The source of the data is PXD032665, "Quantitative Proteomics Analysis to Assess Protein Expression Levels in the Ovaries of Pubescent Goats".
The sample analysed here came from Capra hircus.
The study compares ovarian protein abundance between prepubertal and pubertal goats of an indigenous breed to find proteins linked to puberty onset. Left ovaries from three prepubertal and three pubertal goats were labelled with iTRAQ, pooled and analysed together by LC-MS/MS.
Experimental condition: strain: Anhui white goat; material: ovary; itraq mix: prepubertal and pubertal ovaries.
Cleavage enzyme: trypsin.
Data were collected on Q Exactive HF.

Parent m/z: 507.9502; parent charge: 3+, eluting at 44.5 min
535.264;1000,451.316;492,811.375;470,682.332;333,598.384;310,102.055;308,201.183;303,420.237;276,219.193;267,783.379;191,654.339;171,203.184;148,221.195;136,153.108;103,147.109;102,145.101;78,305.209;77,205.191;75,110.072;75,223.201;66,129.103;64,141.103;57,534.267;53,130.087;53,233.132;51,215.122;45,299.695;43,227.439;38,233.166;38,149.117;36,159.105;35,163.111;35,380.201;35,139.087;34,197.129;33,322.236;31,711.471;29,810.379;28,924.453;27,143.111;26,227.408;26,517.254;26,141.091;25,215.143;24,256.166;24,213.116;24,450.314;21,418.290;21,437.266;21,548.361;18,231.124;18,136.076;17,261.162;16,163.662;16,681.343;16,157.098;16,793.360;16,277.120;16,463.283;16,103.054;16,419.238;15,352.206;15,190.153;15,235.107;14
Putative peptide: (+304.21)-DDFEIFK(+304.21) [99%]
Modified residues: an iTRAQ 8-plex tag on the N-terminus and an iTRAQ 8-plex tag on K7
Neutral mass: 1520.829 Da
Stretches of unproven order: none
Fragment assignments: b2 (535.264) | y1 (451.316) | b4 (811.375) | b3 (682.332) | y2 (598.384) | immonium E (102.055) | b1 (420.237) | a4 (783.379) | a3 (654.339) | intact tag (305.209) | y2²⁺ (299.695) | y3 (711.471) | b5 (924.453) | b2-H2O (517.254) | b4-H2O (793.360)